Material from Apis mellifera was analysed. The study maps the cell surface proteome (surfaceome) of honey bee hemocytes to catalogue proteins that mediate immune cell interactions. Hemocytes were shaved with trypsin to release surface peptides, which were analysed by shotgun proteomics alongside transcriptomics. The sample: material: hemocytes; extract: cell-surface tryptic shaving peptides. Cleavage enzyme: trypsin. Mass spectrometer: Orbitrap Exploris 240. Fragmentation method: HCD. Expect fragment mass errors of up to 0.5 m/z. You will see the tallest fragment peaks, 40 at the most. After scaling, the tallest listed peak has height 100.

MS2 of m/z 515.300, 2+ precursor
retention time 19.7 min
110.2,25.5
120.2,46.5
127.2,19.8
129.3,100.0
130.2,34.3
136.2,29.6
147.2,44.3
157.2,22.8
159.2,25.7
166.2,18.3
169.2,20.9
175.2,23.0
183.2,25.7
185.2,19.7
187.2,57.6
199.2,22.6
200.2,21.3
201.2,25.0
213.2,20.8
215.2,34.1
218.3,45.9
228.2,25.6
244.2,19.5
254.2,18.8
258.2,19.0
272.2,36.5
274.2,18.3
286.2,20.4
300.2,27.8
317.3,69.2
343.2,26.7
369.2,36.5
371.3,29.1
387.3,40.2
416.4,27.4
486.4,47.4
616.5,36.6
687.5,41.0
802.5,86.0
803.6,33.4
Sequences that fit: {"AGVDASLVVAK": 0.99}
Mods: none; Molecular formula: C45H80N12O15; Calculated mass: 1028.5866 Da; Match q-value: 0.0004; Protein's organism: Apis mellifera; Precursor neutral mass: 1028.585 Da; Cleavage: one end was not made by the enzyme
Labelled peaks:
110.2,25.5 unknown
120.2,46.5 unknown
127.2,19.8 unknown
129.3,100.0 b2 or y1-18
130.2,34.3 unknown
136.2,29.6 unknown
147.2,44.3 y1
157.2,22.8 unknown
159.2,25.7 unknown
166.2,18.3 unknown
169.2,20.9 unknown
175.2,23.0 unknown
183.2,25.7 unknown
185.2,19.7 unknown
187.2,57.6 unknown
199.2,22.6 unknown
200.2,21.3 unknown
201.2,25.0 y2-17
213.2,20.8 unknown
215.2,34.1 unknown
218.3,45.9 y2
228.2,25.6 b3
244.2,19.5 unknown
254.2,18.8 unknown
258.2,19.0 unknown
272.2,36.5 unknown
274.2,18.3 unknown
286.2,20.4 unknown
300.2,27.8 y3-17
317.3,69.2 y3
343.2,26.7 b4
369.2,36.5 unknown
371.3,29.1 unknown
387.3,40.2 unknown
416.4,27.4 y4
486.4,47.4 unknown
616.5,36.6 y6
687.5,41.0 y7
802.5,86.0 y8
803.6,33.4 y8 M+1